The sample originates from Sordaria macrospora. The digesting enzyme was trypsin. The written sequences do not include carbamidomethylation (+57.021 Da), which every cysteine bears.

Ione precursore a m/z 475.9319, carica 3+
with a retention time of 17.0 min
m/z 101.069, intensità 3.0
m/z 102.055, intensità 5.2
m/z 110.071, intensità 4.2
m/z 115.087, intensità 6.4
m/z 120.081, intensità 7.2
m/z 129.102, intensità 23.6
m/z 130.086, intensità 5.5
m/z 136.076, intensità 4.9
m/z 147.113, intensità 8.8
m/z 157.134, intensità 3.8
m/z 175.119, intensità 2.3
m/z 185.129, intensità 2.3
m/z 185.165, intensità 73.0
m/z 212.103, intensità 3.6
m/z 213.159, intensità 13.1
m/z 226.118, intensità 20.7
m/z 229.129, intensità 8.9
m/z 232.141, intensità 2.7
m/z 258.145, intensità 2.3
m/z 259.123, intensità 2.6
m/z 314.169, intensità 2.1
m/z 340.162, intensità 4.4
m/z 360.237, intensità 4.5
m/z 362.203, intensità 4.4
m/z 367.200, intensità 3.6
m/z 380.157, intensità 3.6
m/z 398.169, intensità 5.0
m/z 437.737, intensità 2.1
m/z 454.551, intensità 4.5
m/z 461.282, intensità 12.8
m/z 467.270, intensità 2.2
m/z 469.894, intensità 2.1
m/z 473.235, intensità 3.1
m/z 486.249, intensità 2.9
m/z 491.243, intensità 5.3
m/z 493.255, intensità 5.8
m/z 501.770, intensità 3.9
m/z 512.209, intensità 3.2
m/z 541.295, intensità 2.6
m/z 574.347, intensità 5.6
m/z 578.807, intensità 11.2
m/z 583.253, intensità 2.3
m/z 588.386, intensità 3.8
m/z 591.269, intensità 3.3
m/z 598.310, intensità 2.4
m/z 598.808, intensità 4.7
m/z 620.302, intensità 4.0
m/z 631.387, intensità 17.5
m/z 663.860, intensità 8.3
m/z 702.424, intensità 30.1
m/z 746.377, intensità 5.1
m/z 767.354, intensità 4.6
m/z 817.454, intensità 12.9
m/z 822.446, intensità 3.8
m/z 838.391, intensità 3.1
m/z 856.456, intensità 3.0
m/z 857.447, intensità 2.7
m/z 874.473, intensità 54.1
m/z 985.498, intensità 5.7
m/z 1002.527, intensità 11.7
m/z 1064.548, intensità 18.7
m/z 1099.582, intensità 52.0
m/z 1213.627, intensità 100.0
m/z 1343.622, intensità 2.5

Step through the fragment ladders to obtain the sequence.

The precursor ion at m/z 475.9319 carries charge 3+, so its neutral mass is 1424.774 Da.

Take water plus a proton (19.018) as the start and read the y series from the C-terminus:
y1 147.113: +128.095 = K
y3 360.237: +213.124 = maybe G + R, or N + V; order not shown
y4 461.282: +101.045 = T
y6 631.387: +170.105 = maybe A + V, or G + L/I; order not shown
y7 702.424: +71.037 = A
y8 817.454: +115.030 = D
y9 874.473: +57.019 = G
y10 1002.527: +128.054 = Q
y11 1099.582: +97.055 = P
y? 1213.627: +114.045 = a gap consistent with N, or G + G
What remains between the final y ion and the whole peptide (MH+)? 212.15 = maybe L/I + V; order not shown

Putting the steps together: {212.15}{114.045}PQGDA{170.105}T{213.124}K. This is not a full sequence.

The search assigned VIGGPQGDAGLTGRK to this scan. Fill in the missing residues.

VI weighs 212.152, for the gap of 212.15.
GG weighs 114.043, for the gap of 114.045.
GL weighs 170.106, for the gap of 170.105.
GR weighs 213.123, for the gap of 213.124.
The peptide's calculated mass is 1424.774 Da.

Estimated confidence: 99%
What each peak is: 129.102 is y1-H2O, 130.086 is y1-NH3, 147.113 is y1, 185.165 is a2, 212.103 is internal GGP, 213.159 is b2, 226.118 is internal PQ, 340.162 is internal GGPQ, 360.237 is y3, 398.169 is internal PQGD, 437.737 is y9++, 461.282 is y4, 493.255 is y10-NH3++, 501.770 is y10++, 541.295 is y11-H2O++, 578.807 is y12++, 598.310 is y13-H2O++, 598.808 is y13-NH3++, 631.387 is y6, 663.860 is y14++, 702.424 is y7, 817.454 is y8, 856.456 is y9-H2O, 857.447 is y9-NH3, 874.473 is y9, 985.498 is y10-NH3, 1002.527 is y10, 1099.582 is y11, 1213.627 is y13